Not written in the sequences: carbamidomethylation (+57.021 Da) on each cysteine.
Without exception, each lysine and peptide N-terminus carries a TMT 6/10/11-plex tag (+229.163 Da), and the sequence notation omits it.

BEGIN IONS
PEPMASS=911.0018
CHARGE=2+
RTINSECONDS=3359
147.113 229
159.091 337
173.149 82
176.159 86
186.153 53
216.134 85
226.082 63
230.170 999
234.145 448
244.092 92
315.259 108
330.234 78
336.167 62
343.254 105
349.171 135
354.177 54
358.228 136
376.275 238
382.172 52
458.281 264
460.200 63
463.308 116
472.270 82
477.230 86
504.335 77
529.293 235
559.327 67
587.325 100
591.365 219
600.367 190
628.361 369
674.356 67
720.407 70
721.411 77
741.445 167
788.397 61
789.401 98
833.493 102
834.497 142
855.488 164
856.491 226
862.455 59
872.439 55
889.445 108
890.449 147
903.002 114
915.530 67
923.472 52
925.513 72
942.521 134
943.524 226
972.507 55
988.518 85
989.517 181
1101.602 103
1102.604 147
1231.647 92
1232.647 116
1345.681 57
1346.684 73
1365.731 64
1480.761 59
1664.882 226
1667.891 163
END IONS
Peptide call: LDESNTVLESQK
Probability: 99%
Formula: C72[13C]8H135N17[15N]2O28
Mass error: -2.3 ppm
Cleavages seen: 11 of 11
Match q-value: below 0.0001
Source protein: Restin homolog (CLIP-190, Q9VJE5)
Location: 1401-1412
Observed mass: 1819.989 Da
Residues the ladder does not order: none
Peak identities: 230.17 [tag ion] | 315.26 [a(1)] | 343.25 [b(1)] | 376.28 [y(1)] | 458.28 [b(2)] | 504.34 [y(2)] | 559.33 [a(3)] | 587.33 [b(3)] | 591.37 [y(3)] | 674.36 [b(4)] | 720.41 [y(4)] | 788.40 [b(5)] | 833.49 [y(5)] | 889.45 [b(6)] | 915.53 [y(6)-17] | 988.52 [b(7)] | 1101.60 [b(8)]

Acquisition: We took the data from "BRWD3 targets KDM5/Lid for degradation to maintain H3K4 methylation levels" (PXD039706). Sample organism: Drosophila melanogaster. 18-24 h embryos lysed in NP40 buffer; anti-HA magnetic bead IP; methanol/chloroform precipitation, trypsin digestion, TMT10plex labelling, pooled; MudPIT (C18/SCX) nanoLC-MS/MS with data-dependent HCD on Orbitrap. Sample details: material: embryos; time: 18-24 h after egg laying; extract: anti-HA immunoprecipitation; mixed conditions: BRWD3-HA IP and Oregon-R control IP, 3 replicates each. The proteins were cleaved with trypsin. Fragmentation was carried out by HCD, with Orbitrap Fusion as the instrument.